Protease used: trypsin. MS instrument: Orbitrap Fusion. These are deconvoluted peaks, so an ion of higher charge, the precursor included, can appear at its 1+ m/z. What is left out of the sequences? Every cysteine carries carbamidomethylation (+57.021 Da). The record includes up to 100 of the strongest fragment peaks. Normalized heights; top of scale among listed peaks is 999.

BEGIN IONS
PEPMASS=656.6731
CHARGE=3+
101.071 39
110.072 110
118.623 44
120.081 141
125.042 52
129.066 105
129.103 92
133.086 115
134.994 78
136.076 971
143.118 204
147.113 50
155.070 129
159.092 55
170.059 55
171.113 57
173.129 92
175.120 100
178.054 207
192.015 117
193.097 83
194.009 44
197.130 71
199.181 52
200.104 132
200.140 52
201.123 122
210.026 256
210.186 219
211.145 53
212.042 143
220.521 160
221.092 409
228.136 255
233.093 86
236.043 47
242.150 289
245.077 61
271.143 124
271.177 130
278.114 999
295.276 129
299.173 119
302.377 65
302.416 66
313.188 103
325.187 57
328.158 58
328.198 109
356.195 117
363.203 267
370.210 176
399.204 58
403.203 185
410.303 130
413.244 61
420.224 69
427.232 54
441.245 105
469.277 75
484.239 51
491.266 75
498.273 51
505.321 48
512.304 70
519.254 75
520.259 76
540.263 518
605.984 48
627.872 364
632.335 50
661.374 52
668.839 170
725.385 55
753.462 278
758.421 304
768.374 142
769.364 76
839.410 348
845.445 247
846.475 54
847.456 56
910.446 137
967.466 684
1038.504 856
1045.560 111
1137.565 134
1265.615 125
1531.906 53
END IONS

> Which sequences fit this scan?
YGGLGALAGAVAGAAIDHNNR (99%)

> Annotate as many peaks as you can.
* 278.114 = b(3)
* 136.076 = immonium Y
* 1038.504 = y(10)
* 967.466 = y(9)
* 540.263 = y(4)
* 221.092 = b(2)
* 839.410 = y(7)
* 242.150 = int LGA
* 228.136 = int GGL
* 143.118 = int GL-CO
* 403.203 = y(3)
* 668.839 = y(14)^2
* 768.374 = y(6)
* 910.446 = y(8)
* 1137.565 = y(11)
* 200.104 = int AGA
* 1265.615 = y(13)
* 299.173 = int GLGA
* 110.072 = immonium H
* 129.066 = int GA
* 313.188 = int GALA
* 175.120 = y(1)
* 193.097 = a(2)
* 519.254 = b(6)
* 171.113 = int GL
* 725.385 = y(15)^2
* 484.239 = y(9)^2
* 632.335 = b(7)
* 101.071 = int GA-CO

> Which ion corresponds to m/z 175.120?
m/z 175.120: y(1), the last residue (R), charge 1+.

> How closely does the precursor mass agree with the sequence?
The computed m/z is 656.6731; the error is therefore +0.1 ppm.

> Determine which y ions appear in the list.
y1, y3, y4, y6, y7, y8, y9, y10, y11, y13, y14 and y15.